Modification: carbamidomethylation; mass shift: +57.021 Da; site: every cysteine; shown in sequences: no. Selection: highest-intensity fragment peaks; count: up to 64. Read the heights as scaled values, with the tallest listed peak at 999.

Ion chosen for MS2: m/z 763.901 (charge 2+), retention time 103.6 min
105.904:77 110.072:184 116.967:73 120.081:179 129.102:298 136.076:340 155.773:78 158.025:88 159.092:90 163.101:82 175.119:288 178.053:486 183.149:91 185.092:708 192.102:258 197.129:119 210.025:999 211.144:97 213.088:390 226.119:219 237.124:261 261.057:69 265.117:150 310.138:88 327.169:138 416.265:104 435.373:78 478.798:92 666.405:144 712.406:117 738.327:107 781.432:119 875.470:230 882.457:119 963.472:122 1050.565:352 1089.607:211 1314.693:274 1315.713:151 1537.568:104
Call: DPPQTLYNVNPIR (confident, 98%)
Modifications: none; Chemical formula: C68H107N19O21; Explained intensity: 32%; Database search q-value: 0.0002; Protein match: Uncharacterized protein (LtaPh_2710600, A0A640KKI3); Protein positions: 915-927; Precursor neutral mass: 1525.787 Da
Annotated peaks:
mz,ion
136.076,imm Y
175.119,y1
185.092,a2
213.088,b2
310.138,b3
712.406,y6
875.470,y7
1089.607,y9
1314.693,y11

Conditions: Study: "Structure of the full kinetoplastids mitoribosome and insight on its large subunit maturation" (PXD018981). The study's record names Leishmania tarentolae and Trypanosoma cruzi cruzi. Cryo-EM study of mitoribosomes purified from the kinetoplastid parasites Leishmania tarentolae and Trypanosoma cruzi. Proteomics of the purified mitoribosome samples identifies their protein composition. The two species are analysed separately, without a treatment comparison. The digestion used trypsin. Mass spectrometer: Q Exactive. Fragmentation method: HCD.